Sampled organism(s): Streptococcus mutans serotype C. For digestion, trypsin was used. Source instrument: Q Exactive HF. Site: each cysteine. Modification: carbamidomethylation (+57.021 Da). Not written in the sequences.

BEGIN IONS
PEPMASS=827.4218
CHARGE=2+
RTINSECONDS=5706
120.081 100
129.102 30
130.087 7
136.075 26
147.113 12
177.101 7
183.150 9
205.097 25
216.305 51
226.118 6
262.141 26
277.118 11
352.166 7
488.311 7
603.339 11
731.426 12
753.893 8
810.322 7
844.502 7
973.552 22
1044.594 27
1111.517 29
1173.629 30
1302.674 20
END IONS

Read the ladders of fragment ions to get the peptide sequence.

The precursor at m/z 827.4218, charge 2+, has a neutral mass of 1652.829 Da.

y ions in order from the C-terminus, measured from water plus a proton (19.018):
y1 147.113: +128.095 = K
y2 262.141: +115.028 = D
y4 488.311: +226.170 = perhaps L/I + L/I
y5 603.339: +115.028 = D
y6 731.426: +128.087 = K
y7 844.502: +113.076 = L/I
y8 973.552: +129.050 = E
y9 1044.594: +71.042 = A
y10 1173.629: +129.035 = E
y11 1302.674: +129.045 = E
Gap from the last y ion to MH+: 351.16 = an open gap

The b ladder begins at 1.007 (a proton) and is read from the N-terminus:
b2 205.097: +204.090 = possibly F + G (order not shown)
b3 352.166: +147.069 = F
b? 810.322: +458.156 = an open gap

Reading, N- to C-terminus: [gap 204.090]FEEAELKD[gap 226.170]DK (unresolved stretches are given as masses). I and L are not distinguished.

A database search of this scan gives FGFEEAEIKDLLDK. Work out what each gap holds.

204.090: FG, 204.090 by calculation
226.170: LL, 226.168 by calculation
Its calculated mass is 1652.830 Da, and the precursor gives 1652.829.

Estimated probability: 99%
What each peak is:
m/z 120.081: imm. F
m/z 129.102: y1-H2O
m/z 130.087: y1-NH3
m/z 147.113: y1
m/z 177.101: a2
m/z 205.097: b2
m/z 262.141: y2
m/z 277.118: internal FE
m/z 352.166: b3
m/z 488.311: y4
m/z 603.339: y5
m/z 731.426: y6
m/z 753.893: y13^2
m/z 810.322: b7
m/z 844.502: y7
m/z 973.552: y8
m/z 1044.594: y9
m/z 1173.629: y10
m/z 1302.674: y11